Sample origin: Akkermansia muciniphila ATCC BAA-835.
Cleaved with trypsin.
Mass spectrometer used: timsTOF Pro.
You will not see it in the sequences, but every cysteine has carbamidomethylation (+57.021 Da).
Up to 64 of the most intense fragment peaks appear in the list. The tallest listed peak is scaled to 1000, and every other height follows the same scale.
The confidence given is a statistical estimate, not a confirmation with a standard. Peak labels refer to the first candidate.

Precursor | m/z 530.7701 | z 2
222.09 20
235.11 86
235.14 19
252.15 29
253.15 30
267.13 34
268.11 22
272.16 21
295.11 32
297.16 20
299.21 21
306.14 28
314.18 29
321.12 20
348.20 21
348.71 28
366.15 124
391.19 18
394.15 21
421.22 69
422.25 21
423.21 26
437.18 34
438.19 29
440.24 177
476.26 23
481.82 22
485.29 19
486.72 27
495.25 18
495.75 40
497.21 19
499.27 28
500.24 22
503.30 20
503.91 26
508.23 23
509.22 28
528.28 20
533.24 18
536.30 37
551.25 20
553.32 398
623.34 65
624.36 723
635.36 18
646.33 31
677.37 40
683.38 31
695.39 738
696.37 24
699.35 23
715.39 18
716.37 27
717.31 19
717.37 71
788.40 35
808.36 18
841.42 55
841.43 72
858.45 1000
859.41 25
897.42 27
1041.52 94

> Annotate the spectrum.
440.24 (y3 +QHR); 553.32 (y4 +L); 624.36 (y5 +A); 695.39 (y6 +A); 348.20 (y6++); 858.45 (y7 +Y); 495.25 (y8++ +M); 366.15 (b3 +AMY); 437.18 (b4 +A); 508.23 (b5 +A); 423.21 (y3-NH3); 536.30 (y4-NH3); 841.43 (y7-NH3); 421.22 (y7-NH3++); 235.11 (int YA); 295.11 (int MY); 306.14 (int YAA)

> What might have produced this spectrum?
AMYAALQHR - 99%

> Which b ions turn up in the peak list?
b3, b4 and b5.

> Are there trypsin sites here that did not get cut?
Missed cleavages: none.